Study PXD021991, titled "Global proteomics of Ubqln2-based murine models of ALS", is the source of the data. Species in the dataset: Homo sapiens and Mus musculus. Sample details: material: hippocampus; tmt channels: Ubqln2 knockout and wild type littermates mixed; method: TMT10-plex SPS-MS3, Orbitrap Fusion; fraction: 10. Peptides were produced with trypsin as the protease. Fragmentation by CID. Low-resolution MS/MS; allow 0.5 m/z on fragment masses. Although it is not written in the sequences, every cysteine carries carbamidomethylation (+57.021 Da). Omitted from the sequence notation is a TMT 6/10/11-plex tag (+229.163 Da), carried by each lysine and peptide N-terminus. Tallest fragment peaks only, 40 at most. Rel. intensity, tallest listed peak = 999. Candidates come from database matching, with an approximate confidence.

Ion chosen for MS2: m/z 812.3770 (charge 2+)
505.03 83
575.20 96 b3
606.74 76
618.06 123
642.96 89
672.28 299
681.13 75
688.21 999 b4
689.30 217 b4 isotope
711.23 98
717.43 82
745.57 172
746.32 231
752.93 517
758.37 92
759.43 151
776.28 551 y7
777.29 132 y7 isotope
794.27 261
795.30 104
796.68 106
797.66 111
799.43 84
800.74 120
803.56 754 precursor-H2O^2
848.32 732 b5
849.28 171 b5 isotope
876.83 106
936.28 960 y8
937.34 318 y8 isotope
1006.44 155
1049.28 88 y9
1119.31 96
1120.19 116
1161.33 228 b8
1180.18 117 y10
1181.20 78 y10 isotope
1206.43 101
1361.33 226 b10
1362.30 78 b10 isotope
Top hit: DVMICPDTSLED, 99%
Modified residues: only the fixed ones
Formula: C64[13C]4H111N14[15N]O26S2
Precursor error: +1.5 ppm
Matched intensity: 63%
Protein: Parkinson disease protein 7 homolog (Park7, Q99LX0)
Observed mass: 1622.739 Da
Specificity: one end was not made by the enzyme